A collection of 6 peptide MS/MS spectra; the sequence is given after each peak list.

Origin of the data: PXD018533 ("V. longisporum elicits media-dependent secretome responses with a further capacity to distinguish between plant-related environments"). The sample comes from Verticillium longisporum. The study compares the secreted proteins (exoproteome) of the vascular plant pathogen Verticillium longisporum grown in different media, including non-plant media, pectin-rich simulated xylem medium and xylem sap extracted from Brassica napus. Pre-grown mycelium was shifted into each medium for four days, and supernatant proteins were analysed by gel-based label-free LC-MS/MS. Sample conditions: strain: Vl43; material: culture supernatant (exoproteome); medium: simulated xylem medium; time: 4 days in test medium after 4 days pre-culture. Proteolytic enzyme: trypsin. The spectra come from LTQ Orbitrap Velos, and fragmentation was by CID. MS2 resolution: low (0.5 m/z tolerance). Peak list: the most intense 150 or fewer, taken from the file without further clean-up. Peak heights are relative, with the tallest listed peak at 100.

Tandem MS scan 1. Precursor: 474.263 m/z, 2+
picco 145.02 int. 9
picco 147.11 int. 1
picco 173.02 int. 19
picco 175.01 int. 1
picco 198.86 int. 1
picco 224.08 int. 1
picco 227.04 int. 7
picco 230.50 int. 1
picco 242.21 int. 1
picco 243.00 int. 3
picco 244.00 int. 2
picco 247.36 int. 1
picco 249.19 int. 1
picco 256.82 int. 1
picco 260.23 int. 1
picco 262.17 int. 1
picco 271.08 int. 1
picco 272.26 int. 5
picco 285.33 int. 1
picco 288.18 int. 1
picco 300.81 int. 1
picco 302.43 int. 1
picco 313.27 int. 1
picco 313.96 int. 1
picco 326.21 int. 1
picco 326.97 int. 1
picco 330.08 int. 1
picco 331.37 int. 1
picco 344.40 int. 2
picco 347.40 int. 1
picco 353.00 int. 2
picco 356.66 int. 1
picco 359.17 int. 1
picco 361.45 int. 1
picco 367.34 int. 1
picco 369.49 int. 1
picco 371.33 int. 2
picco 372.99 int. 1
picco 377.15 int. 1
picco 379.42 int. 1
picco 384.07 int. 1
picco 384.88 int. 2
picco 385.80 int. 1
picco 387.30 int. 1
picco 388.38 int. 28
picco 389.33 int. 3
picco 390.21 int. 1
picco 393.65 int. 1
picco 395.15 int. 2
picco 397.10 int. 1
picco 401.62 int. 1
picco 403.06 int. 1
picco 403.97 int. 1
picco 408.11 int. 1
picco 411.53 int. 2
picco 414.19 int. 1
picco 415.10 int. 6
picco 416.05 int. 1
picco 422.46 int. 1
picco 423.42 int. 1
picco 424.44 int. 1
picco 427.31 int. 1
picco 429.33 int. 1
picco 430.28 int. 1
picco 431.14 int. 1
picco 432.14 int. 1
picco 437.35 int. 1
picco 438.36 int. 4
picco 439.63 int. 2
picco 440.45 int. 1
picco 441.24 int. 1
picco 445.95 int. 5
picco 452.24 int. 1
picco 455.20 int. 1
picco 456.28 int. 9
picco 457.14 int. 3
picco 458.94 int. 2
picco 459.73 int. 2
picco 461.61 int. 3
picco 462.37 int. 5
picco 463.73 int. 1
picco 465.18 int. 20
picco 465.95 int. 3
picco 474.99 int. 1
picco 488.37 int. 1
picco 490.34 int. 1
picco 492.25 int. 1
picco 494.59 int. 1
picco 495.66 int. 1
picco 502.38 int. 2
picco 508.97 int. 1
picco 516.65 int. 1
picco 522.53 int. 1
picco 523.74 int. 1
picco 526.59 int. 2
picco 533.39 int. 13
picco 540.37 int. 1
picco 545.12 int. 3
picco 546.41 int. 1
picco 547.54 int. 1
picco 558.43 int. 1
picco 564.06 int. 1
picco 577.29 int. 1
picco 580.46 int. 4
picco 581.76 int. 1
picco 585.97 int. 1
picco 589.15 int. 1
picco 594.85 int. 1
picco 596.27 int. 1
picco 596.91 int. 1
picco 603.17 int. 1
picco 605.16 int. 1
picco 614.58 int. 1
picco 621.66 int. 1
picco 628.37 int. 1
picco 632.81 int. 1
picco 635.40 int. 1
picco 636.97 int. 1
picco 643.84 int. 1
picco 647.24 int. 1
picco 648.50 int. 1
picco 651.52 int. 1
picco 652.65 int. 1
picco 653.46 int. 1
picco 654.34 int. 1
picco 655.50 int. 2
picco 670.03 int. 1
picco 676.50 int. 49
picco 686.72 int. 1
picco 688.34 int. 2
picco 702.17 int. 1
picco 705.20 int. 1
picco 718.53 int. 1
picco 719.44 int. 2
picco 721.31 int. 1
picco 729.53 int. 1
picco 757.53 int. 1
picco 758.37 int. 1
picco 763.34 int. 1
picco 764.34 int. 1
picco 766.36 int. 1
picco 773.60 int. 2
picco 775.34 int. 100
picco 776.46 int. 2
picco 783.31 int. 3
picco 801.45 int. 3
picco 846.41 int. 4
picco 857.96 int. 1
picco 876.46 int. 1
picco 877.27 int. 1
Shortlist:
* TAVE[Methyl]SWLK	high, 90%
Fragment annotation: 145.02 a2, 173.02 b2, 243.00 y2-NH3, 272.26 b3, 388.38 y6^2+, 415.10 b4, 416.05 b4 iso1, 465.18 p-H2O^2+, 502.38 b5, 533.39 y4, 676.50 y5, 688.34 b6, 775.34 y6, 776.46 y6 iso1, 783.31 b7-H2O, 801.45 b7, 846.41 y7

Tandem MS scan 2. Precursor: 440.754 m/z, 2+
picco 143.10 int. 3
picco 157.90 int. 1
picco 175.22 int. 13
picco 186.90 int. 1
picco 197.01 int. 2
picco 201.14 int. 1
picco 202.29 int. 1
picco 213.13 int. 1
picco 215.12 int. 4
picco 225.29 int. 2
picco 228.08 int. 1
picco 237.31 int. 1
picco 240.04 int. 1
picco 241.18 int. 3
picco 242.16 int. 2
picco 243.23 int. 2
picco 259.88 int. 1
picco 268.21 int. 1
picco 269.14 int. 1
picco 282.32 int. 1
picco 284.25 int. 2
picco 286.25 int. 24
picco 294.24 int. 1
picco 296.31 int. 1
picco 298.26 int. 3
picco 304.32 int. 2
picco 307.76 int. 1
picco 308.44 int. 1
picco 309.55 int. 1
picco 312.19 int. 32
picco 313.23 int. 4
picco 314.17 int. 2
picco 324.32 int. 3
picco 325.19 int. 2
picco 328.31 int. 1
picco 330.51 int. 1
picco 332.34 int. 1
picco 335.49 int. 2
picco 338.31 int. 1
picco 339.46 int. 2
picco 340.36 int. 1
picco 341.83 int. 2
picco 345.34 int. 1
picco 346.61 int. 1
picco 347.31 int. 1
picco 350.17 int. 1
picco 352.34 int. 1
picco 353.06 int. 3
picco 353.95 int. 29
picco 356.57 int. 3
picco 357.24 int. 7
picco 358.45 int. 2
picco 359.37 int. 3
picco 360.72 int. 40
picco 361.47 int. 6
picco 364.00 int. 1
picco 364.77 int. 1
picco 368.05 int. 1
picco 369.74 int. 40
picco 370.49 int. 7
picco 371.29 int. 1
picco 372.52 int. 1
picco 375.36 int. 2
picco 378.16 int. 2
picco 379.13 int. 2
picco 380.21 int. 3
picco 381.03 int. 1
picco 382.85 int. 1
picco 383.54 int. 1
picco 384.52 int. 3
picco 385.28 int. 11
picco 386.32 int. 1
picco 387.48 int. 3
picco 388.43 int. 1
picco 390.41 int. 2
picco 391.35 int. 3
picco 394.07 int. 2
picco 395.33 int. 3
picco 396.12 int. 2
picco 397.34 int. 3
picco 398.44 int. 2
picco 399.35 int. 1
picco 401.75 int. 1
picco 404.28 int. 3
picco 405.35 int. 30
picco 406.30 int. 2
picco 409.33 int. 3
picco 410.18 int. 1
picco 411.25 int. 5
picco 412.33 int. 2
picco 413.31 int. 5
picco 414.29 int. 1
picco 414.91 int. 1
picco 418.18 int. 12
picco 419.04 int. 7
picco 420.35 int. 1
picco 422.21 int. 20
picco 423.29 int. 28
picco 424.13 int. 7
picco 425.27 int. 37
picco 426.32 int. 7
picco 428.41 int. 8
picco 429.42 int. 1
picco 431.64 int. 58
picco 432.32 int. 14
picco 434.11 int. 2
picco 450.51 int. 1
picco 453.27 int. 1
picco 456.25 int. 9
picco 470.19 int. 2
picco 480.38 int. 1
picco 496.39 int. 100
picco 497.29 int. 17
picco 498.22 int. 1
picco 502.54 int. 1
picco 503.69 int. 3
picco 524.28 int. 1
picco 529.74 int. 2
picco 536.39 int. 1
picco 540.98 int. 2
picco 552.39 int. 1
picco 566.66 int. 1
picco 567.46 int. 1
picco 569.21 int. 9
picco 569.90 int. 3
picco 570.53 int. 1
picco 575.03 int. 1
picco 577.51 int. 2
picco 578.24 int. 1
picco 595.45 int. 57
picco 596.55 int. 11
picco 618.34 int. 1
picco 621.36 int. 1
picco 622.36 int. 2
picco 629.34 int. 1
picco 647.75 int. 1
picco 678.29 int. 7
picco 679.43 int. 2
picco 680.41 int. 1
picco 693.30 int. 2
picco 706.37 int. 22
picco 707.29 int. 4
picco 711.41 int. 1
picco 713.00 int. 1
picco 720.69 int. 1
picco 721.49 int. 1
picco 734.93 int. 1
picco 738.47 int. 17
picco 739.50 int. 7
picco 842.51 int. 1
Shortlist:
* AAE[Methyl]VALHR	high, 90%
Fragment annotation: 143.10 b2, 175.22 y1, 286.25 b3, 298.26 y5^2+, 312.19 y2, 353.95 b7^2+, 357.24 a4, 360.72 y6-H2O^2+, 369.74 y6^2+, 385.28 b4, 386.32 b4 iso1, 405.35 y7^2+, 425.27 y3, 426.32 y3 iso1, 431.64 p-H2O^2+, 456.25 b5, 496.39 y4, 497.29 y4 iso1, 595.45 y5, 596.55 y5 iso1, 706.37 b7, 707.29 b7 iso1, 738.47 y6, 739.50 y6 iso1

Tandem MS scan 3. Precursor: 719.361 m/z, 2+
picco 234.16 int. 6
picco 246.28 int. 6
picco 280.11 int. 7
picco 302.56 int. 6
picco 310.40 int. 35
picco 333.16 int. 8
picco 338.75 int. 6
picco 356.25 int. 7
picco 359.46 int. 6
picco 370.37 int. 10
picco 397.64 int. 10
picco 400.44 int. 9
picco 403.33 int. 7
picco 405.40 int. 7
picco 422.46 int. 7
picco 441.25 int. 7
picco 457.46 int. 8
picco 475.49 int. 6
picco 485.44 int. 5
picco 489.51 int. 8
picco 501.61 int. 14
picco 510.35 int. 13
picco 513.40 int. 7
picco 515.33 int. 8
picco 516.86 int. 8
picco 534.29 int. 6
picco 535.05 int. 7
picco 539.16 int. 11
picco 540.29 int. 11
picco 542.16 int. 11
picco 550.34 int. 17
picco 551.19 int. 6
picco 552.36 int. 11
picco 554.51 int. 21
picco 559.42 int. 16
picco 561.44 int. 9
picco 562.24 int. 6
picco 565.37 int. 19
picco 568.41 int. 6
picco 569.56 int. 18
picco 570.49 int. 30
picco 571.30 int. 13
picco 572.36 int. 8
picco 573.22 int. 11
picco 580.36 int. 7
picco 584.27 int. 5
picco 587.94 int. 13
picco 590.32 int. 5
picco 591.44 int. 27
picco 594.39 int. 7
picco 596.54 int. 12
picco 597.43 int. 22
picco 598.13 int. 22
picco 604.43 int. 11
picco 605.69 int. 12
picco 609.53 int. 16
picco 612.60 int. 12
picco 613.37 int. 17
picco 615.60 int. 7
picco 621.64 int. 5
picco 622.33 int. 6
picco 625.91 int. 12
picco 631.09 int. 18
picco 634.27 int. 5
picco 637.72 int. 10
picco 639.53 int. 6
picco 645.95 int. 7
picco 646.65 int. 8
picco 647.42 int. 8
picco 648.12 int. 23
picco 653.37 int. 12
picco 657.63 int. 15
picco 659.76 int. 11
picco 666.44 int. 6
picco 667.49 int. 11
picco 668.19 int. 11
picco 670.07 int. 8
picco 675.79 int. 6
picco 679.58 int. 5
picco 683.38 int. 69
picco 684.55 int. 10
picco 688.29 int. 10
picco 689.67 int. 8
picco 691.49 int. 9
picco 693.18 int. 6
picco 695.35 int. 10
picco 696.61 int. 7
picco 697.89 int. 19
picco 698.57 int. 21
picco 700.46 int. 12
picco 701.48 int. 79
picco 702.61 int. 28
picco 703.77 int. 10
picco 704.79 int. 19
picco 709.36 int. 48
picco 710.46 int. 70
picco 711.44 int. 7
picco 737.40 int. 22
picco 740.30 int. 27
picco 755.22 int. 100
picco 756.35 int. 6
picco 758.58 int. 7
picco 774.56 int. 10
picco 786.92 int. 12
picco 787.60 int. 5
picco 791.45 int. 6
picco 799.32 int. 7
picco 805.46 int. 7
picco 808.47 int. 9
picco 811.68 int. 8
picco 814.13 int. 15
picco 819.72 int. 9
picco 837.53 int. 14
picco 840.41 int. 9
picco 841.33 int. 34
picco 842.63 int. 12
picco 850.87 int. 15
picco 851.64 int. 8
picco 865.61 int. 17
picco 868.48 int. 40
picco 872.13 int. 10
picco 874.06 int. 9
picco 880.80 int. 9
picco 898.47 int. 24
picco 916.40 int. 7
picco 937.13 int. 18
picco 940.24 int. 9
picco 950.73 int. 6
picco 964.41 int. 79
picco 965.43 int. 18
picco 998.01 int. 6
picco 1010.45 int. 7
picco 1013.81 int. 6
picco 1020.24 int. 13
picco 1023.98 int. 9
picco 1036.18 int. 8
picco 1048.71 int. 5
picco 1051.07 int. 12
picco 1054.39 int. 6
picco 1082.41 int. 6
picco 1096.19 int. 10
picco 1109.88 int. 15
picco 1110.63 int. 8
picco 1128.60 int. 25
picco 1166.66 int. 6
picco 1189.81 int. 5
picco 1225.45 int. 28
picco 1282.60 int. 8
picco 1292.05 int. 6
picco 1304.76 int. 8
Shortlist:
* VLEN[Deamidated]LLGTGDDYK	very high, 98%
Fragment annotation: 310.40 y2, 552.36 b5-H2O, 570.49 b5, 571.30 b5 iso1, 597.43 y5, 613.37 y11^2+, 666.44 b6-NH3, 683.38 b6, 684.55 b6 iso1, 710.46 p-H2O^2+, 740.30 b7, 755.22 y7, 756.35 y7 iso1, 841.33 b8, 868.48 y8, 898.47 b9, 964.41 y9-NH3, 965.43 y9-NH3 iso1, 1110.63 b11-H2O, 1128.60 b11, 1225.45 y11

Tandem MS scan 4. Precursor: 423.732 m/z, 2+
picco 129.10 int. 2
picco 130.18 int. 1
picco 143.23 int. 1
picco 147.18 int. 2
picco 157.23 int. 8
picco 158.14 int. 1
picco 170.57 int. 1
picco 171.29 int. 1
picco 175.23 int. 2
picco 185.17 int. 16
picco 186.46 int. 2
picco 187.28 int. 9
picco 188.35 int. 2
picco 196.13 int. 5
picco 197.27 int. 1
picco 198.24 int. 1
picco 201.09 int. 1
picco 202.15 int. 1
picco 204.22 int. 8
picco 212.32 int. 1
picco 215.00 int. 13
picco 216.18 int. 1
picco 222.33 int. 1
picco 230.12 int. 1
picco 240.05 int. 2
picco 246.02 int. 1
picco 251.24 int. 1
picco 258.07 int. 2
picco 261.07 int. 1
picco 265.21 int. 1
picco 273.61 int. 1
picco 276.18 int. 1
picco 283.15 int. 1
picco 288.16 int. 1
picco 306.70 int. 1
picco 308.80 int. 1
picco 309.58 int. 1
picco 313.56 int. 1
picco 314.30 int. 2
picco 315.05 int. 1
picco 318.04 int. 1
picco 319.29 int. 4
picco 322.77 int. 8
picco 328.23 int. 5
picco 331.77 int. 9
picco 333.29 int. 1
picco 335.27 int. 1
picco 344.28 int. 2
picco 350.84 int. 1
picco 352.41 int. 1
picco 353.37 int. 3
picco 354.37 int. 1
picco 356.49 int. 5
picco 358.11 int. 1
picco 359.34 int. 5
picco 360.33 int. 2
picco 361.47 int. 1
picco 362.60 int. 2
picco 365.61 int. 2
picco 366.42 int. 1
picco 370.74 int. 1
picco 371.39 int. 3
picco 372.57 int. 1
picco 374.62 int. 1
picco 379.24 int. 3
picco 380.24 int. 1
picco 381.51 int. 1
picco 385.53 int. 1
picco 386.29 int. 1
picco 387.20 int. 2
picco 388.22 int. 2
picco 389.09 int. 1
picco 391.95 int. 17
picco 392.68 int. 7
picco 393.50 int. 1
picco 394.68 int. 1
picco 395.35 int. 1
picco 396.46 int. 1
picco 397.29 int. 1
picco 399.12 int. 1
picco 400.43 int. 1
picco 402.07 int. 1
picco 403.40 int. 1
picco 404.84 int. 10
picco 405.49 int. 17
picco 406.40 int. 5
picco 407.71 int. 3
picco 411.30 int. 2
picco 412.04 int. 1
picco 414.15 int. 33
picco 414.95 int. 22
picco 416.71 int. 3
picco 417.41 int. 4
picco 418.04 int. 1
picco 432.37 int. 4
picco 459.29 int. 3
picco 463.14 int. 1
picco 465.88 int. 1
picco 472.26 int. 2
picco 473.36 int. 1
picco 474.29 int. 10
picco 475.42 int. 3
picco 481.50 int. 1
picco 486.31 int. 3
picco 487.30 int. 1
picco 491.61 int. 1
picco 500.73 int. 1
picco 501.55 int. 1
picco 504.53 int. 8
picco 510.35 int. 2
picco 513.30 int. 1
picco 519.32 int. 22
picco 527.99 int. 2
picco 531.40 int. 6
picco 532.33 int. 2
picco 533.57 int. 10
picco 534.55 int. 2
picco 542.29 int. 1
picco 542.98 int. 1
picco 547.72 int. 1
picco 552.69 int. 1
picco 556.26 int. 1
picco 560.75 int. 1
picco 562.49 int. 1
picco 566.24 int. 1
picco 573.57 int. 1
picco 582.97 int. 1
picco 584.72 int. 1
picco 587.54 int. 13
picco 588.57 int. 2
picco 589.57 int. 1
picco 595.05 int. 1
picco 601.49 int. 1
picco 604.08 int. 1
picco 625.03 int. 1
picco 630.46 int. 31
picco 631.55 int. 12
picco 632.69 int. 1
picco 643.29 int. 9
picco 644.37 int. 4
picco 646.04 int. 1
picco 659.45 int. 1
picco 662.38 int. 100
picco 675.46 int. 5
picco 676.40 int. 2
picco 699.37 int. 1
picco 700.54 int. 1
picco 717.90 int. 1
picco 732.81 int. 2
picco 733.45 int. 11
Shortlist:
* LAE[Methyl]SIDGK	high, 90%
Fragment annotation: 129.10 y1-H2O, 157.23 a2, 185.17 b2, 204.22 y2, 319.29 y3, 328.23 b3, 331.77 y6^2+, 432.37 y4, 519.32 y5, 643.29 b6, 662.38 y6, 733.45 y7

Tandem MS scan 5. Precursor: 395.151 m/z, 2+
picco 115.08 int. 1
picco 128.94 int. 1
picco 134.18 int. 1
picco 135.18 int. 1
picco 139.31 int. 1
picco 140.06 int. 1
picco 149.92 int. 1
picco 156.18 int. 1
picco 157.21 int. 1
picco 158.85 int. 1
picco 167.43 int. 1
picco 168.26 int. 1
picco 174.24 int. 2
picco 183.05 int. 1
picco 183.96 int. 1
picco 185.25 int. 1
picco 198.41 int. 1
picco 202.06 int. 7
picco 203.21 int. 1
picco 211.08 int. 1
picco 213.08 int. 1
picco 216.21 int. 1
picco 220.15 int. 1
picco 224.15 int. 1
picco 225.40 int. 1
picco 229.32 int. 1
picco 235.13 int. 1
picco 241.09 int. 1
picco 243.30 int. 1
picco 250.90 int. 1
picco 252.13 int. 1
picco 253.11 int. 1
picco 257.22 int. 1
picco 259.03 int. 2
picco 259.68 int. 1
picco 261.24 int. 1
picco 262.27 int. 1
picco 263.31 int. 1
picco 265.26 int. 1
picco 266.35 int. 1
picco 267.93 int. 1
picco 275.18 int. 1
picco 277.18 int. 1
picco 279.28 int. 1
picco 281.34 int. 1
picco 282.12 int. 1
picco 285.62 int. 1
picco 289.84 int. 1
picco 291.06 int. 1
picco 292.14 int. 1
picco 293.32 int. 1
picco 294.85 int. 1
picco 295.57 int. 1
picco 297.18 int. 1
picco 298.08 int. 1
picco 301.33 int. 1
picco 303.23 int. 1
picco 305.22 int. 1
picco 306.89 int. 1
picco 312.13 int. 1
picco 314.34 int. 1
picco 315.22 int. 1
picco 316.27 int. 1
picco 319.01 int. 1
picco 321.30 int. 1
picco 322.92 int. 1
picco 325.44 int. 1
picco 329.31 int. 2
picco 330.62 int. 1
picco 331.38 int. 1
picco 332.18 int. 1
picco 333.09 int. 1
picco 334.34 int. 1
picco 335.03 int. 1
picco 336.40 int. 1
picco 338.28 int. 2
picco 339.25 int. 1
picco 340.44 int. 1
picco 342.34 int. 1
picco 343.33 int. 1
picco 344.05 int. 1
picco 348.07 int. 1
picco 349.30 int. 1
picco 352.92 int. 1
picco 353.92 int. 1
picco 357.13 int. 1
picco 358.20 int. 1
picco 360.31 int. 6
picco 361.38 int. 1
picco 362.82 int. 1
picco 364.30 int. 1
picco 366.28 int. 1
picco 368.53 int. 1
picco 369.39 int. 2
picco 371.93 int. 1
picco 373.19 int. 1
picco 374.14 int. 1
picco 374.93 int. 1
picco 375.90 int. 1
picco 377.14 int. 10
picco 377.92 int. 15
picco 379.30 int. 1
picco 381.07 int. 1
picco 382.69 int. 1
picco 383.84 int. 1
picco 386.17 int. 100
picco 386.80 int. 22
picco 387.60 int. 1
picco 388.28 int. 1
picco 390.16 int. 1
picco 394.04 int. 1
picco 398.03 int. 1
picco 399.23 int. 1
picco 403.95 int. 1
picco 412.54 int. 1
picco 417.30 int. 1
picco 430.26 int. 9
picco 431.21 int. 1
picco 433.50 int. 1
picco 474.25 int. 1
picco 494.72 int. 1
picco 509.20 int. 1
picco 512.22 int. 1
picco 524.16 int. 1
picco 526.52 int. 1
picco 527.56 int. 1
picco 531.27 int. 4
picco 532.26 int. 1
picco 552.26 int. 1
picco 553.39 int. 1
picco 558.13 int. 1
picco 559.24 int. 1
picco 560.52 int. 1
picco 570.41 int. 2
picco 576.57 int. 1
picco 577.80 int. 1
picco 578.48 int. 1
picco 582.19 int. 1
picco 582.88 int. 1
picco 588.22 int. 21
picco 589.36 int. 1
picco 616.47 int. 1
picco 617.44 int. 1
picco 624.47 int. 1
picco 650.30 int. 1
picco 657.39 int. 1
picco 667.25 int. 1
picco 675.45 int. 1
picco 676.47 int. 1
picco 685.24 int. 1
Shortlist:
* NSGTGC[Carbamidomethyl]GH	very high, 99%
Termini: one end was not made by the enzyme
Fragment annotation: 174.24 a2, 202.06 b2, 259.03 b3, 338.28 y7^2+, 360.31 b4, 361.38 b4 iso1, 386.17 p-H2O^2+, 430.26 y4, 431.21 y4 iso1, 531.27 y5, 532.26 y5 iso1, 588.22 y6, 589.36 y6 iso1

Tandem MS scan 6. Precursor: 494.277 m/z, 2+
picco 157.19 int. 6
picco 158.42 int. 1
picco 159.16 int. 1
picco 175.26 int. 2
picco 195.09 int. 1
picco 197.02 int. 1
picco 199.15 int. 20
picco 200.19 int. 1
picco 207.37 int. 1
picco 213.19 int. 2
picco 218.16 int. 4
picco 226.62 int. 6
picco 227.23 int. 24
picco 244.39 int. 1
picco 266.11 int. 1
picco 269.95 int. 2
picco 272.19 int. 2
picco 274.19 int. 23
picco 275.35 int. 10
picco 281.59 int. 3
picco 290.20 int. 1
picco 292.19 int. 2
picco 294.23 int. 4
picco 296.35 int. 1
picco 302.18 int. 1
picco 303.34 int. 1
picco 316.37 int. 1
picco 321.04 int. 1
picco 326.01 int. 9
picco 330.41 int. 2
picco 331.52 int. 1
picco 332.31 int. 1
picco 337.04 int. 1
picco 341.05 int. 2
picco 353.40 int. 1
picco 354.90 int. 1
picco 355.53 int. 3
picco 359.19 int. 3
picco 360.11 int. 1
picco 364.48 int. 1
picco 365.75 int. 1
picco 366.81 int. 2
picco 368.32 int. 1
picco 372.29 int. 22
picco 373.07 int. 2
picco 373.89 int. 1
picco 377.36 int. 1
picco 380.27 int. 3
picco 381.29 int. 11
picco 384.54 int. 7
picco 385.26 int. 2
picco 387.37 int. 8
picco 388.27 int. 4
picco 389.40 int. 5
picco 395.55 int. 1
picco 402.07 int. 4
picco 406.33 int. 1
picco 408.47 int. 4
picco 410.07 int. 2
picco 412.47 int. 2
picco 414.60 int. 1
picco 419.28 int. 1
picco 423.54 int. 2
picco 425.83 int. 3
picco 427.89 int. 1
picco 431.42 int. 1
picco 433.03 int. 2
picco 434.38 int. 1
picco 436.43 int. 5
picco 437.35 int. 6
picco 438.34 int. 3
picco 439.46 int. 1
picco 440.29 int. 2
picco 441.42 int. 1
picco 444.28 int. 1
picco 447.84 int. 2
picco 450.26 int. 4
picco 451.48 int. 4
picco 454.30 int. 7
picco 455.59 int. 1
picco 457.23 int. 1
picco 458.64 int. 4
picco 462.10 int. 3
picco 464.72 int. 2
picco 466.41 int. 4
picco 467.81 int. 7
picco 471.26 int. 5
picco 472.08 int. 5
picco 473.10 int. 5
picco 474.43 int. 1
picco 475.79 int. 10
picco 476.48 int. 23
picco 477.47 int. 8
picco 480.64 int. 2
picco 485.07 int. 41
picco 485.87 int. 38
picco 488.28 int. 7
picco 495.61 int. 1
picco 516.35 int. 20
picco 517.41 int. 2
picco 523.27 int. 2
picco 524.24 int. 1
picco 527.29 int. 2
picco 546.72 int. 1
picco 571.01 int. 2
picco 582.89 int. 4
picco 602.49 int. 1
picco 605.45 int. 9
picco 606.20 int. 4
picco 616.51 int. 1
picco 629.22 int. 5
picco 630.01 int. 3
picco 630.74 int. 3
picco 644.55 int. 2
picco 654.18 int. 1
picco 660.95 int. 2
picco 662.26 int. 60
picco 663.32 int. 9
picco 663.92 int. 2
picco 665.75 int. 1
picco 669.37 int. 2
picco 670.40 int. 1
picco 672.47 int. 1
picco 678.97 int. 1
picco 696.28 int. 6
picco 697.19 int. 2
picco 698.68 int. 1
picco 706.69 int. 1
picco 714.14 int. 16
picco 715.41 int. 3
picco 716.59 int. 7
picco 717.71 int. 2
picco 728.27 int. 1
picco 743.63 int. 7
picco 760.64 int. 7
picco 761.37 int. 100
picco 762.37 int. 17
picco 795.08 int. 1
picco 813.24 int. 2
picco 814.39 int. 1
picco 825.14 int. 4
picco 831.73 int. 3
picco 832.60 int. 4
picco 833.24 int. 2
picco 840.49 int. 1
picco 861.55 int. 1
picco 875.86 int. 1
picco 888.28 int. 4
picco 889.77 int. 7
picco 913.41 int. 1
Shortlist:
* LLVGTN[Deamidated]DVR	very high, 98%
Fragment annotation: 199.15 a2, 227.23 b2, 274.19 y2, 326.01 b3, 372.29 y7-H2O^2+ or y3-NH3, 381.29 y7^2+, 485.07 p-H2O^2+, 605.45 y5, 662.26 y6, 663.32 y6 iso1, 696.28 b7-H2O, 697.19 b7-H2O iso1, 714.14 b7, 761.37 y7, 762.37 y7 iso1